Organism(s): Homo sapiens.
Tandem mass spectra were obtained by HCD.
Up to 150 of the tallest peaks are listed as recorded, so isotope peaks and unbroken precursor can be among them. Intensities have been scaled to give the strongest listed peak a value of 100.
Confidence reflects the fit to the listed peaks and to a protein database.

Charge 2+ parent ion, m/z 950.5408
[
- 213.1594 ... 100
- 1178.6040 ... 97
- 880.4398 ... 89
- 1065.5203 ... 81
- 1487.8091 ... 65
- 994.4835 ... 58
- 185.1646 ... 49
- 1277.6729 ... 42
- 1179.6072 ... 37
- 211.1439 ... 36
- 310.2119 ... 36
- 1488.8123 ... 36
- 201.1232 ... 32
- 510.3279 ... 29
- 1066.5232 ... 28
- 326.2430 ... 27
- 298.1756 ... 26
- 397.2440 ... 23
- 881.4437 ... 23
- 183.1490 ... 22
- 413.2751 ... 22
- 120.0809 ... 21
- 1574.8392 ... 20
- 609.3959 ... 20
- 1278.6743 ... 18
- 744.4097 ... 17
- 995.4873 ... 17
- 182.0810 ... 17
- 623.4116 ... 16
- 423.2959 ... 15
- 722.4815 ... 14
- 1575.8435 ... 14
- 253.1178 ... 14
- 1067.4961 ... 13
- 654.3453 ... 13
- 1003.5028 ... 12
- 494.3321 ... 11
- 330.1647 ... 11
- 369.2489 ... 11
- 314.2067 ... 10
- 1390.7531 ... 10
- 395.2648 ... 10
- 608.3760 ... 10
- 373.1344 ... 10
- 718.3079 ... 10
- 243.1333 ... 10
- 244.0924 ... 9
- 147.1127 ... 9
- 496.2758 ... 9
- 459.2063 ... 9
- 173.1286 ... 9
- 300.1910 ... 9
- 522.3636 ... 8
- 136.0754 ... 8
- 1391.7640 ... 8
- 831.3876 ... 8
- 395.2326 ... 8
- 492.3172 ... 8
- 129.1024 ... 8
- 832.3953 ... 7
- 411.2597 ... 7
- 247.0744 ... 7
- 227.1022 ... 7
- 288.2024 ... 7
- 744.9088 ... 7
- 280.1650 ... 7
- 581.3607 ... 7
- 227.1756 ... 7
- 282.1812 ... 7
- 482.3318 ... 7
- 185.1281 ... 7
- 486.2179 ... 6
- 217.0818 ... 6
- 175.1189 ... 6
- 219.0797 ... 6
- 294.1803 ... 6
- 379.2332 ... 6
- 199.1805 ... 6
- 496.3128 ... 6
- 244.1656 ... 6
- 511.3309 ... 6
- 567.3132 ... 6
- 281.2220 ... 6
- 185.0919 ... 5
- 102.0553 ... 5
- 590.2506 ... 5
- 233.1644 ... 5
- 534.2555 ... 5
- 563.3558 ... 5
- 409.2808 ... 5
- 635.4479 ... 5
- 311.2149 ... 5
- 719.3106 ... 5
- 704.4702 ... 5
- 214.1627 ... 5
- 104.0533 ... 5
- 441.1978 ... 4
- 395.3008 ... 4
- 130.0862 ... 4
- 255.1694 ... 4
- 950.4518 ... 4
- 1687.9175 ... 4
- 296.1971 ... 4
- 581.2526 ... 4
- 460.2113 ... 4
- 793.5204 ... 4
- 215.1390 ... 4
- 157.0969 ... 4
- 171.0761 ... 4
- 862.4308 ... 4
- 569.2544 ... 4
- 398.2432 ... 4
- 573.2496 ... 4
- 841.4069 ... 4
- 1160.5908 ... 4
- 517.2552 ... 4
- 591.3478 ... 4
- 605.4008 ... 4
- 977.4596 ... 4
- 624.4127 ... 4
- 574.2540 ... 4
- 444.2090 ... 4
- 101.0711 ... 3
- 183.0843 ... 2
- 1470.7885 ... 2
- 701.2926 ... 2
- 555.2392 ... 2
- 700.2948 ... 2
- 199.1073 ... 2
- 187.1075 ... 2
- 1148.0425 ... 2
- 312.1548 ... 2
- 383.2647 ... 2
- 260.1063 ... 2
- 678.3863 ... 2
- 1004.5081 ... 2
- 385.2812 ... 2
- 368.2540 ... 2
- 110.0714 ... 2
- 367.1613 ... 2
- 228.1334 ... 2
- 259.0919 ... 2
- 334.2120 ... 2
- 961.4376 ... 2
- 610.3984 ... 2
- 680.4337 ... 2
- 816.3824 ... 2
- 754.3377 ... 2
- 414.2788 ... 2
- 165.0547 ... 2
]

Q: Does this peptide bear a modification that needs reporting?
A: No, none.

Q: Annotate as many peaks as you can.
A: 213.1594: b2, 1178.6040: y11, 880.4398: y8, 1065.5203: y10, 1487.8091: y14, 994.4835: y9, 185.1646: a2, 1277.6729: y12, 1179.6072: y11 M+1, 211.1439: internal-PL, 310.2119: internal-PLV, 1488.8123: y14 M+1, 201.1232: internal-IS, 510.3279: b5, 1066.5232: y10 M+1, 326.2430: b3, 298.1756: internal-ISP, 397.2440: internal-SPLV, 881.4437: y8 M+1, 183.1490: internal-PL-28, 413.2751: b4, 120.0809: Imm-F, 1574.8392: y15, 1278.6743: y12 M+1, 744.4097: y14^2, 995.4873: y9 M+1, 623.4116: b6, 423.2959: internal-PLVL, 722.4815: b7, 1575.8435: y15 M+1, 654.3453: y6, 494.3321: internal-PLVLA, 314.2067: internal-LIS, 1390.7531: y13, 395.2648: b4-18, 608.3760: internal-PLVLAN, 147.1127: y1, 496.2758: y4, 173.1286: internal-IS-28, 1391.7640: y13 M+1, 395.2326: y3, 492.3172: b5-18, 129.1024: y1-18, 411.2597: internal-LISP, 227.1022: internal-PE, 744.9088: y14^2 M+1, 280.1650: internal-ISP-18, 227.1756: internal-LI, 482.3318: a5, 185.1281: internal-LA, 486.2179: internal-PESAT, 217.0818: internal-ES, 294.1803: y2, 199.1805: internal-LI-28, 511.3309: b5 M+1, 567.3132: y5, 185.0919: internal-SP, 102.0553: Imm-E, 311.2149: internal-PLV M+1, 704.4702: b7-18, 214.1627: b2 M+1, 130.0862: y1-17, 1687.9175: y16, 296.1971: internal-LIS-18, 157.0969: internal-SP-28, 862.4308: y8-18, 398.2432: internal-SPLV M+1, 1160.5908: y11-18, 605.4008: b6-18, 977.4596: y9-17, 624.4127: b6 M+1, 1470.7885: y14-17, 199.1073: internal-PE-28, 385.2812: a4, 414.2788: b4 M+1

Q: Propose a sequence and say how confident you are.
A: VLISPLVLANPESATTFK
How sure: 99%
Other contenders: none found

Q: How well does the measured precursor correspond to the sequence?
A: The theoretical value, m/z 950.5431, yields a relative error of -2.5 ppm.

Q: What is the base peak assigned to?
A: The peak at m/z 213.1594 belongs to b2, i.e. the first 2 residues (VL), charge 1+.